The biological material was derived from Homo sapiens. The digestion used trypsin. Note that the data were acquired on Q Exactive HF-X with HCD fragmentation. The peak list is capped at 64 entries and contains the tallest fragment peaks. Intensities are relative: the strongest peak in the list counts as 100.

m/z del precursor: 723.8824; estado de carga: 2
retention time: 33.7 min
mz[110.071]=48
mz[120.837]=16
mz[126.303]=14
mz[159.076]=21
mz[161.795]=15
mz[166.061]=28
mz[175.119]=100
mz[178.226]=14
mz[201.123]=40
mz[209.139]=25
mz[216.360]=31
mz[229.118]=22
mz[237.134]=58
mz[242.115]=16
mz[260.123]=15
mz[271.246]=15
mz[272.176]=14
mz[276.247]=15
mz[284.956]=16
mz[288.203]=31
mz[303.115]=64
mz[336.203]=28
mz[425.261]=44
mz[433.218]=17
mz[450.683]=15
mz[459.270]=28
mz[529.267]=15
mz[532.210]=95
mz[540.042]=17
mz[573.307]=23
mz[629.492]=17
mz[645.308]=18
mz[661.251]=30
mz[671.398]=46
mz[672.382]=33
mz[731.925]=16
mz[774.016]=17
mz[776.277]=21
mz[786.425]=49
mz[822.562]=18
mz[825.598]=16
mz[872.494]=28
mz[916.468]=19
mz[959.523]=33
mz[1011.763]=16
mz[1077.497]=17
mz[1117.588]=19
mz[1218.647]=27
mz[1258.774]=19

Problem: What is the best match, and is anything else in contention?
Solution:
#1 EVTGTSSLVNGNLR [almost certain, 99%]

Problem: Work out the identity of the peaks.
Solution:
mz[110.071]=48 n/a
mz[120.837]=16 n/a
mz[126.303]=14 n/a
mz[159.076]=21 n/a
mz[161.795]=15 n/a
mz[166.061]=28 n/a
mz[175.119]=100 y(1)
mz[178.226]=14 n/a
mz[201.123]=40 a(2)
mz[209.139]=25 n/a
mz[216.360]=31 n/a
mz[229.118]=22 b(2)
mz[237.134]=58 n/a
mz[242.115]=16 internal-TGT-H2O
mz[260.123]=15 internal-TGT
mz[271.246]=15 n/a
mz[272.176]=14 n/a
mz[276.247]=15 n/a
mz[284.956]=16 n/a
mz[288.203]=31 y(2)
mz[303.115]=64 n/a
mz[336.203]=28 n/a
mz[425.261]=44 n/a
mz[433.218]=17 n/a
mz[450.683]=15 n/a
mz[459.270]=28 y(4)
mz[529.267]=15 n/a
mz[532.210]=95 n/a
mz[540.042]=17 n/a
mz[573.307]=23 y(5)
mz[629.492]=17 n/a
mz[645.308]=18 n/a
mz[661.251]=30 n/a
mz[671.398]=46 n/a
mz[672.382]=33 y(6)
mz[731.925]=16 n/a
mz[774.016]=17 n/a
mz[776.277]=21 n/a
mz[786.425]=49 n/a
mz[822.562]=18 n/a
mz[825.598]=16 n/a
mz[872.494]=28 y(8)
mz[916.468]=19 n/a
mz[959.523]=33 y(9)
mz[1011.763]=16 n/a
mz[1077.497]=17 n/a
mz[1117.588]=19 y(11)
mz[1218.647]=27 y(12)
mz[1258.774]=19 n/a

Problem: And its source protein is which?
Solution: Uncharacterized protein C6orf132 (C6orf132, Q5T0Z8), residues 107 to 120.

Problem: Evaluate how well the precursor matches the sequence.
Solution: Calculated m/z: 723.8810; error: +2.0 ppm.

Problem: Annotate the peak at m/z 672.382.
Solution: The ion y(6) accounts for m/z 672.382: the last 6 residues (VNGNLR), charge 1+.